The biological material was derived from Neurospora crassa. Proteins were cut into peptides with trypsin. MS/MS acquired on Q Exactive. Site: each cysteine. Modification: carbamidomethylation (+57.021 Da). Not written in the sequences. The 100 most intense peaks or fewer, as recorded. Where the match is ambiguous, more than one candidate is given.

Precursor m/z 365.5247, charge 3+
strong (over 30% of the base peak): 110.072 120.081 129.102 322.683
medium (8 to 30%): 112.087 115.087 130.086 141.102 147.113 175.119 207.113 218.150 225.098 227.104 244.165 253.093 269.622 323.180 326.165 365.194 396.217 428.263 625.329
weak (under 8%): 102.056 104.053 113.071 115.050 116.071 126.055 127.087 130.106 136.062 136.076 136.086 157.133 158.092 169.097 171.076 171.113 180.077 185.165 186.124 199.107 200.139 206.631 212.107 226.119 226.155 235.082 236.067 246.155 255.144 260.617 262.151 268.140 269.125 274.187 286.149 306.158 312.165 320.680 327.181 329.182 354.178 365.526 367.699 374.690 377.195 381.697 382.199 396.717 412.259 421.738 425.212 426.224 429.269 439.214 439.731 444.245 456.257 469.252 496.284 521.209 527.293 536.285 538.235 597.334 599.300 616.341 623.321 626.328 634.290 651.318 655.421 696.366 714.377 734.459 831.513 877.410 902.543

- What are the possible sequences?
  DHERLPEAK
Confidence: very strong, 99%

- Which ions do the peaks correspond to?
  129.102 y1-H2O+; 110.072 immonium H; 130.086 y1-NH3+; 147.113 y1+; 253.093 b2+; 218.150 y2+; 269.622 b4++; 326.165 b5++; 225.098 a2+; 112.087 immonium R-NH3; 538.235 b4+; 102.056 immonium E; 651.318 b5+; 444.245 y4+; 374.690 b6++; 439.214 b7++; 327.181 y8+++; 421.738 y7++; 130.106 y1-H2O+ 13C; 235.082 b2-H2O+; 623.321 a5+; 260.617 b4-H2O++; 521.209 b4-NH3+; 329.182 y3-H2O+; 200.139 y2-H2O+; 496.284 int. ERLP; 877.410 b7+; 634.290 b5-NH3+; 365.526 parent+++